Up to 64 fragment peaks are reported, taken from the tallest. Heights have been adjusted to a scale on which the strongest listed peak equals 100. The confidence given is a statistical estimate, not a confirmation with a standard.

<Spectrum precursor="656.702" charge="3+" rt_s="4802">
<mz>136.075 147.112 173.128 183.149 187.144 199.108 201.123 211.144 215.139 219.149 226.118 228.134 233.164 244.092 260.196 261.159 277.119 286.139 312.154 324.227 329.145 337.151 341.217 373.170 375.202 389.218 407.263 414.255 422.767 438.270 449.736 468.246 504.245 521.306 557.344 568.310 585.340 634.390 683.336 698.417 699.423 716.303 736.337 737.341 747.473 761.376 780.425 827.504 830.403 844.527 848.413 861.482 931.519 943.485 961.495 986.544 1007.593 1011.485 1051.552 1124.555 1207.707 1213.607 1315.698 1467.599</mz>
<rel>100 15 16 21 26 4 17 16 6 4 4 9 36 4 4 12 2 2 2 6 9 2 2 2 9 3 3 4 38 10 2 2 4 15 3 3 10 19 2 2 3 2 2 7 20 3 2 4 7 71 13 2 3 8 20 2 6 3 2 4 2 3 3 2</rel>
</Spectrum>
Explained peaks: Y immonium 136.08; y1 147.11; SL-CO internal 173.13; PL-CO internal 183.15; SL internal 201.12; PL internal 211.14; LN internal 228.13; a2 233.16; QD internal 244.09; y2 260.20; b2 261.16; PLL internal 324.23; LLN internal 341.22; DKE internal 373.17; LNF internal 375.20; b3 389.22; y3 407.26; y7-NH3^2 414.26; y7^2 422.77; PLLN internal 438.27; b4 504.25; y4 521.31; PLLNF internal 585.34; y5 634.39; PLLNFL internal 698.42; y6 747.47; b6 761.38; y7-NH3 827.50; b7-H2O 830.40; y7 844.53; b7 848.41; b8-H2O 943.49; b8 961.50; y8 1007.59; b9 1124.56; y10 1207.71
Interpretation: LFQDKESLYPLLNFLK (prob. 99%)
Chemical formula: C95H146N20O25; Share of listed intensity explained: 83%; Observed mass: 1967.084 Da; Order not fixed by the main ion series: L1-F2, K5-E6

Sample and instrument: The protease used was trypsin. What were the spectra measured on? Q Exactive HF.